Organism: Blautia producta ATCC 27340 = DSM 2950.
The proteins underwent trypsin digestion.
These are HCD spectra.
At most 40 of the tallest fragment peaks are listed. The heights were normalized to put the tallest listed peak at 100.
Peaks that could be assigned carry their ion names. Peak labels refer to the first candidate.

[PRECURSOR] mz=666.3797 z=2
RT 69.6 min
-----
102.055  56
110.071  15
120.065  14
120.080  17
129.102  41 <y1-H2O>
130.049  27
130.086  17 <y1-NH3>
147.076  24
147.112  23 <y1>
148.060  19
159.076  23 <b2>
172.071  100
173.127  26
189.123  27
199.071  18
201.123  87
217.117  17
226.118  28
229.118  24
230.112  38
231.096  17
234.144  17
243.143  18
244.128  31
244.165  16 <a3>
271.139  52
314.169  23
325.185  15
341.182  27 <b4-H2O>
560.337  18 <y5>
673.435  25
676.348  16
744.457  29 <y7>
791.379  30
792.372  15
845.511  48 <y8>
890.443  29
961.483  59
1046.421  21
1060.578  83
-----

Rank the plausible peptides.
- TGISQTALSNIVK (very high)
Likely co-fragmented peptide: GNVVAVDVDDISK (2+, m/z 665.85): 172.071 (b2) | 234.144 (y2) | 271.139 (b3) | 676.348 (y6) | 791.379 (y7) | 890.443 (y8) | 961.483 (y9)